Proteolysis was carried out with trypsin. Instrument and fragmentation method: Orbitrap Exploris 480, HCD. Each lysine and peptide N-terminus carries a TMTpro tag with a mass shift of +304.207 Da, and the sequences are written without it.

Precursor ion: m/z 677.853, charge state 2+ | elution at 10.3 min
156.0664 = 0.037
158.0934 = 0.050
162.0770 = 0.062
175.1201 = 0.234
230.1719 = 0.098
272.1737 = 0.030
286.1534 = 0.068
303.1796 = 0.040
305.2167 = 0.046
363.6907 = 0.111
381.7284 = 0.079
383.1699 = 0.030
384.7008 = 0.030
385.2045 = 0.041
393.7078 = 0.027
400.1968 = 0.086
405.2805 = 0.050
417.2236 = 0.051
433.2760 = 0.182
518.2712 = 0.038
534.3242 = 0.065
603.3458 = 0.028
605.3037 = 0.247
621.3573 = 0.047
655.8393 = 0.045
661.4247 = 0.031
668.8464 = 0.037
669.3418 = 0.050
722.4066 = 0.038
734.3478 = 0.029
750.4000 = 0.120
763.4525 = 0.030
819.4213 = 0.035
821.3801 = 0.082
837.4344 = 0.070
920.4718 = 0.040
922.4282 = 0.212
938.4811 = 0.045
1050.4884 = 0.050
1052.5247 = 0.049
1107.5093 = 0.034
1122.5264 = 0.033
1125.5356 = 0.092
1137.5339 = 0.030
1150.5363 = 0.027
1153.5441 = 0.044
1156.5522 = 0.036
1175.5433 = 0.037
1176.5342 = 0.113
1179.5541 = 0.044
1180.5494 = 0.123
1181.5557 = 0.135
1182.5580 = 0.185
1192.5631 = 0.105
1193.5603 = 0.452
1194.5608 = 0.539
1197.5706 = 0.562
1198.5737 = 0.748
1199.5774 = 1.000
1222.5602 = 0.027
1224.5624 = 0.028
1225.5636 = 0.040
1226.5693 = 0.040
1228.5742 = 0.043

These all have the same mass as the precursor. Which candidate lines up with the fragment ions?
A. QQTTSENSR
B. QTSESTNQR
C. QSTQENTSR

B

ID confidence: 0.99
Fragment matches: 158.0934 (y1-17) | 175.1201 (y1) | 286.1534 (y2-17) | 303.1796 (y2) | 305.2167 (intact tag) | 400.1968 (y3-17) | 405.2805 (a1) | 417.2236 (y3) | 433.2760 (b1) | 518.2712 (y4) | 534.3242 (b2) | 603.3458 (b3-18) | 605.3037 (y5) | 621.3573 (b3) | 668.8464 (precursor-18^2) | 669.3418 (precursor-17^2) | 722.4066 (a4) | 734.3478 (y6) | 750.4000 (b4) | 819.4213 (b5-18) | 821.3801 (y7) | 837.4344 (b5) | 920.4718 (b6-18) | 922.4282 (y8) | 938.4811 (b6) | 1052.5247 (b7)